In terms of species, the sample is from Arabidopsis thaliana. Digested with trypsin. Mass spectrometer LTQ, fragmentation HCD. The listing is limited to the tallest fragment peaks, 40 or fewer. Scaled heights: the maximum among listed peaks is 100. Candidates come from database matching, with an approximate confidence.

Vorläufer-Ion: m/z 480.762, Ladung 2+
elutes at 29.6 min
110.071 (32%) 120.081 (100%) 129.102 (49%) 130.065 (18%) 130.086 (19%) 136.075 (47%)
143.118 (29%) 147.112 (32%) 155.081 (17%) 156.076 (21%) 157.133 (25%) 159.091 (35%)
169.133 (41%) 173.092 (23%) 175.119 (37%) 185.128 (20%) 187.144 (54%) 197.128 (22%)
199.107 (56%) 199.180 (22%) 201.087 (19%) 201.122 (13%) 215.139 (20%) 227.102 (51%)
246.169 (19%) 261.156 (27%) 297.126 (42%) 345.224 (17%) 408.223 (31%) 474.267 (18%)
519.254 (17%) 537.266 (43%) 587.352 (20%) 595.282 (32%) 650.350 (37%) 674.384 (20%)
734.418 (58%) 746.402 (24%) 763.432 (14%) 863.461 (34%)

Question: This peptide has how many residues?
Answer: 8 residues long.

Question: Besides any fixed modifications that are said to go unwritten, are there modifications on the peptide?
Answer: No, there is none to report.

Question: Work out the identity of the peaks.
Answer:
175.119  y1 +R
345.224  y3 +GI
474.267  y4 +E
587.352  y5 +I
734.418  y6 +F
863.461  y7 +E
227.102  b2 +PE
199.107  a2
120.081  immonium F

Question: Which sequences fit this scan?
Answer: PEFIEGIR
Estimated confidence: 99%